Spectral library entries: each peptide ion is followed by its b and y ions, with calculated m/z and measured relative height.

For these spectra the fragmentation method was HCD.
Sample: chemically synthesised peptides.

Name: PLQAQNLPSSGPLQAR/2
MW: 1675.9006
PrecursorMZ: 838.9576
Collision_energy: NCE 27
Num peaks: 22
175.12 2 y1
211.14 5 b2
246.16 4 y2
339.20 18 b3
374.21 4 y3
410.24 8 b4
538.30 8 b5
584.35 3 y5
641.37 6 y6
652.34 8 b6
728.40 4 y7
733.89 4 y14(2+)
765.43 24 b7
790.43 1 y15(2+)
815.44 4 y8
912.49 100 y9
1025.57 13 y10
1036.54 1 b10
1139.62 19 y11
1267.68 11 y12
1338.71 16 y13
1466.77 3 y14

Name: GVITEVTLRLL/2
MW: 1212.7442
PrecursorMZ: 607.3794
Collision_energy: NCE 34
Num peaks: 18
132.10 5 y1
157.10 21 b2
245.19 8 y2
270.18 17 b3
371.23 12 b4
401.29 13 y3
500.27 3 b5
514.37 17 y4
599.34 5 b6
615.42 52 y5
700.39 12 b7
714.49 65 y6
813.47 9 b8
843.53 58 y7
944.58 100 y8
969.57 10 b9
1057.66 16 y9
1082.66 2 b10

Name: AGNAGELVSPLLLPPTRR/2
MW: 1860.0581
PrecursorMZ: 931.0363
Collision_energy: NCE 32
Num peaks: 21
175.12 100 y1
243.11 28 b3
314.15 28 b4
500.21 11 b6
531.84 9 y9(2+)
575.36 31 y10(2+)
613.29 27 b7
624.89 6 y11(2+)
626.37 98 y5
681.43 95 y12(2+)
712.36 14 b8
739.46 23 y6
745.96 8 y13(2+)
799.39 9 b9
809.99 27 y15(2+)
852.54 8 y7
867.01 9 y16(2+)
895.52 8 y17(2+)
1062.68 44 y9
1149.71 36 y10
1235.70 12 b13

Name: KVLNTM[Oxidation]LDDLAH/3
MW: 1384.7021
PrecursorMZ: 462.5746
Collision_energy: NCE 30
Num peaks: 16
156.08 100 y1
227.11 37 y2
228.17 6 b2
278.68 3 b5(2+)
340.20 13 y3
341.25 9 b3
352.19 6 b6(2+)
415.69 5 y7(2+)
455.22 28 y4
455.30 8 b4
466.21 5 y8(2+)
556.35 42 b5
570.25 68 y5
683.34 52 y6
703.38 26 b6
830.37 5 y7

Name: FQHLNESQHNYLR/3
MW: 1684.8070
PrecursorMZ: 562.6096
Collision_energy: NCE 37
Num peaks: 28
175.12 44 y1
276.13 16 b2
288.20 14 y2
320.66 1 b5(2+)
351.69 34 y5(2+)
385.19 1 b6(2+)
413.19 33 b3
428.70 1 b7(2+)
451.27 35 y3
459.23 15 y7(2+)
523.75 7 y8(2+)
526.28 6 b4
561.26 2 b9(2+)
565.31 100 y4
580.78 28 y9(2+)
618.28 2 b10(2+)
637.32 26 y10(2+)
640.32 5 b5
702.37 76 y5
705.85 23 y11(2+)
769.36 5 b6
830.43 17 y6
856.39 3 b7
917.46 31 y7
984.45 2 b8
1046.50 17 y8
1160.54 47 y9
1273.63 15 y10

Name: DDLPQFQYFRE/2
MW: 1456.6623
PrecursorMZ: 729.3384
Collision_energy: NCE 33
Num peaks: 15
148.06 3 y1
231.06 42 b2
304.16 21 y2
344.15 10 b3
441.20 2 b4
451.23 23 y3
509.24 2 y7(2+)
557.77 97 y8(2+)
569.26 1 b5
614.29 43 y4
742.35 40 y5
889.42 90 y6
1017.48 35 y7
1114.53 100 y8
1227.62 1 y9